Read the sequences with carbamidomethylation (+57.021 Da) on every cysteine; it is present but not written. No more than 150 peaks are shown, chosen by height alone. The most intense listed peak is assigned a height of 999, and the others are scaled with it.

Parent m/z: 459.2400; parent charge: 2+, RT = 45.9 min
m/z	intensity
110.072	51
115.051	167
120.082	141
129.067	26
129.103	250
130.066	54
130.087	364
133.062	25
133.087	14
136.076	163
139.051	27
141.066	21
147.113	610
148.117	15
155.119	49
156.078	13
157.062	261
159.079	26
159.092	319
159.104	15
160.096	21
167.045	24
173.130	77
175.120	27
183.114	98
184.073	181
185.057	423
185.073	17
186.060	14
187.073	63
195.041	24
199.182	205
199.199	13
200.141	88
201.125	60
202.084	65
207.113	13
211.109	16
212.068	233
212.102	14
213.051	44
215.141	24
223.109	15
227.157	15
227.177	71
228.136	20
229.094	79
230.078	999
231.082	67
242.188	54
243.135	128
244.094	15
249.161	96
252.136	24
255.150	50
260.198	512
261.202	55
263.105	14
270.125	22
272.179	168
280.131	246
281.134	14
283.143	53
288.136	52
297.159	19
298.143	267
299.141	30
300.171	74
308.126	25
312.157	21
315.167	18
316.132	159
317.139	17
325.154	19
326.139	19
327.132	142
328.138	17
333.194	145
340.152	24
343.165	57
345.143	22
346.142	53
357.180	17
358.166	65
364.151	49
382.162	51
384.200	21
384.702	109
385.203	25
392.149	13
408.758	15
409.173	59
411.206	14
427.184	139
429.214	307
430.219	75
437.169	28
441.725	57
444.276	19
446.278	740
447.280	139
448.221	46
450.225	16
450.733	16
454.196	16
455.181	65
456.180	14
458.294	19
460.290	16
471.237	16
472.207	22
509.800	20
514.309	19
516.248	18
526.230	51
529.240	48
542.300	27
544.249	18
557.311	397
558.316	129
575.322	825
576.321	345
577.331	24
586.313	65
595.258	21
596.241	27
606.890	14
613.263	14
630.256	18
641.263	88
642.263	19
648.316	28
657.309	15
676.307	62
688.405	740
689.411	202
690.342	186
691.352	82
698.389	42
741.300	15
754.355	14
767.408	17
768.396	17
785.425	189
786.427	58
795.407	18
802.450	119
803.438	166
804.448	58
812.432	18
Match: NN[Deamidated]IEWLK
ID confidence: 50%
Other contenders: N[Deamidated]NIEWLK (prob. 40%)
Protein: Glutamyl aminopeptidase (ENPEP, Q07075) | Residues: 934-940 | Organism: Homo sapiens
Ion assignments (top candidate): 129.10 -> y1-H2O, 130.09 -> y1-NH3, 147.11 -> y1, 148.12 -> y1 iso1, 159.09 -> immonium W, 160.10 -> immonium W iso1, 202.08 -> a2, 212.07 -> b2-H2O, 213.05 -> b2-NH3, 215.14 -> int(IE-CO), 230.08 -> b2, 231.08 -> b2 iso1, 242.19 -> y2-H2O, 243.14 -> int(IE), 260.20 -> y2, 261.20 -> y2 iso1, 272.18 -> int(WL-CO), 288.14 -> int(EW-CO), 300.17 -> int(WL), 315.17 -> a3, 316.13 -> int(EW), 325.15 -> b3-H2O, 326.14 -> b3-NH3, 340.15 -> int(N[Deamidated]IE-H2O), 343.17 -> b3, 358.17 -> int(N[Deamidated]IE), 411.21 -> int(IEW-H2O), 429.21 -> int(IEW), 430.22 -> int(IEW) iso1, 446.28 -> y3, 447.28 -> y3 iso1, 450.73 -> precursor-NH3 2+, 454.20 -> b4-H2O, 455.18 -> b4-NH3, 472.21 -> b4, 542.30 -> int(IEWL), 557.31 -> y4-H2O, 558.32 -> y4-H2O iso1, 575.32 -> y4, 576.32 -> y4 iso1, 641.26 -> b5-NH3, 642.26 -> b5-NH3 iso1, 688.41 -> y5, 689.41 -> y5 iso1, 785.43 -> y6-H2O, 786.43 -> y6-H2O iso1, 803.44 -> y6, 804.45 -> y6 iso1

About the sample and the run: The sample comes from Homo sapiens. Proteins were subjected to digestion with trypsin. Method used for fragmentation: HCD.